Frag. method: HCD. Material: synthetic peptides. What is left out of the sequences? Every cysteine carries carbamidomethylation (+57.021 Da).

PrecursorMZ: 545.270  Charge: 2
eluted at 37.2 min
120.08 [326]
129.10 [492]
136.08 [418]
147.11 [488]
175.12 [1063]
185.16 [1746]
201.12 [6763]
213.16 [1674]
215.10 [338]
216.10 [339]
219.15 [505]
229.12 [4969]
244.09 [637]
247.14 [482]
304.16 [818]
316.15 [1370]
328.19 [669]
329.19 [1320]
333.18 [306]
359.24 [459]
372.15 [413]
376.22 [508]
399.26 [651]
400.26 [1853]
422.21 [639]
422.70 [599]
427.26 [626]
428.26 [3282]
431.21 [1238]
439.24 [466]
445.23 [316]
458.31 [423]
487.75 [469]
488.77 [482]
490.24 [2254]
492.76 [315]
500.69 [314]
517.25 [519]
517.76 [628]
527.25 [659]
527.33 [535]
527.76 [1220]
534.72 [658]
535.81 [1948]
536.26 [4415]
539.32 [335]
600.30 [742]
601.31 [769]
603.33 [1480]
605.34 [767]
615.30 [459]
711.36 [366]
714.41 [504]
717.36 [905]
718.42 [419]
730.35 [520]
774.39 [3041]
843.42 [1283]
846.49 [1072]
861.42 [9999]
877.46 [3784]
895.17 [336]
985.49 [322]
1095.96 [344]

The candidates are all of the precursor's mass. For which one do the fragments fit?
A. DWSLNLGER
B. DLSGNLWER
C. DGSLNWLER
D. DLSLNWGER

Select B (DLSGNLWER).

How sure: confident
Peak identities: 175.12 (y(1)), 201.12 (a(2)), 229.12 (b(2)), 304.16 (y(2)), 316.15 (b(3)), 422.21 (y(7)-18^2), 422.70 (y(7)-17^2), 431.21 (y(7)^2), 487.75 (y(8)^2), 490.24 (y(3)), 536.26 (precursor-18^2), 600.30 (b(6)), 603.33 (y(4)), 717.36 (y(5)), 774.39 (y(6)), 843.42 (y(7)-18), 861.42 (y(7))